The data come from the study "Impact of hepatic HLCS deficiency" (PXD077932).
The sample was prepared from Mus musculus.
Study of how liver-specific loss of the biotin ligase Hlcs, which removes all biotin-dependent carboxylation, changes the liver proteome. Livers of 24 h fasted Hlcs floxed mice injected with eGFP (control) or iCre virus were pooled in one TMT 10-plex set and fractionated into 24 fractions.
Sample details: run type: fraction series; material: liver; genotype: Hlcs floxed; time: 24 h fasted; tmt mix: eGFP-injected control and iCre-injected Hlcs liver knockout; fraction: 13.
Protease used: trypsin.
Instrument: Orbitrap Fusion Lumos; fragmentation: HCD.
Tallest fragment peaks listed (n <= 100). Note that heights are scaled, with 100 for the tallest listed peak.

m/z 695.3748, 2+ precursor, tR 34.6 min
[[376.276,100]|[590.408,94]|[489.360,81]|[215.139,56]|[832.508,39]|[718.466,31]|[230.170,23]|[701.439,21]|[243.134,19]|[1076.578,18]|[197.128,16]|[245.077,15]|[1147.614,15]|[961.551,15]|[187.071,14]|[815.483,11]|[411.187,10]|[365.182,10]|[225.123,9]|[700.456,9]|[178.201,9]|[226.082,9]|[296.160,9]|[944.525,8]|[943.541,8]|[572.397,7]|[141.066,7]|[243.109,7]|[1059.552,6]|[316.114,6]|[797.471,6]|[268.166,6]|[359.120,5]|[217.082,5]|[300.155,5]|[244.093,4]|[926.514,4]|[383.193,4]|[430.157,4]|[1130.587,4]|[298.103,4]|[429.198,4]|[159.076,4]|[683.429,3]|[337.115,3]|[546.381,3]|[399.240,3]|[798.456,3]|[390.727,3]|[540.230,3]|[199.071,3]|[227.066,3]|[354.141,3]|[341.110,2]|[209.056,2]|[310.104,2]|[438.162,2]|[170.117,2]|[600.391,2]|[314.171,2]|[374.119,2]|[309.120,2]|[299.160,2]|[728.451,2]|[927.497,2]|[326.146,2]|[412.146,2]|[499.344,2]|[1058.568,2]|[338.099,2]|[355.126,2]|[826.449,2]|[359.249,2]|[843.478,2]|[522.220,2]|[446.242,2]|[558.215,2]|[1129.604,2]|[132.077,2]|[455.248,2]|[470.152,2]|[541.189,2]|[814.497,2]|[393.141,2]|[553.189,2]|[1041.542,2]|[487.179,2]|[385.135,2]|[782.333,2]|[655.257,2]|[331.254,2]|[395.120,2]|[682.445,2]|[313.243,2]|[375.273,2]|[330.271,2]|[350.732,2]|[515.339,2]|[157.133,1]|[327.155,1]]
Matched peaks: 376.276 = y1, 489.360 = y2, 590.408 = y3, 718.466 = y4, 832.508 = y5, 961.551 = y6, 1076.578 = y7, 1147.614 = y8, 243.134 = b2, 314.171 = b3, 429.198 = b4, 359.249 = y1-NH3, 572.397 = y3-H2O, 700.456 = y4-H2O, 701.439 = y4-NH3, 814.497 = y5-H2O, 815.483 = y5-NH3, 943.541 = y6-H2O, 944.525 = y6-NH3, 1058.568 = y7-H2O, 1059.552 = y7-NH3, 1129.604 = y8-H2O, 1130.587 = y8-NH3, 225.123 = b2-H2O, 296.160 = b3-H2O, 411.187 = b4-H2O, 540.230 = b5-H2O, 655.257 = b6-NH3, 782.333 = b7-H2O, 215.139 = a2, 159.076 = int(AD-CO), 187.071 = int(AD), 217.082 = int(DE-CO), 226.082 = int(EN-H2O), 227.066 = int(DE-H2O), 243.109 = int(NQ), 244.093 = int(EN), 245.077 = int(DE), 298.103 = int(ADE-H2O), 300.155 = int(LAD), 316.114 = int(ADE), 341.110 = int(DEN-H2O), 359.120 = int(DEN), 430.157 = int(ADEN), 487.179 = int(DENQ), 230.170 = cleaved tag
Proposed sequence: ELADENQTLK[+229.1629]
How sure: 0.99
Lower-ranked matches: none close
PTMs: a TMT 6/10/11-plex tag on K10 | Molecular formula: C56[13C]4H101N14[15N]O22 | Calculated monoisotopic mass: 1388.7350 Da | Error: +0.0 ppm | Backbone bonds with an ion: 8 of 9 | From protein: NSFL1 cofactor p47 (Nsfl1c, Q9CZ44) | Position in protein: 347-356 | Protein's organism: Mus musculus | Precursor neutral mass: 1388.735 Da | Order not shown by the fragments: E1-L2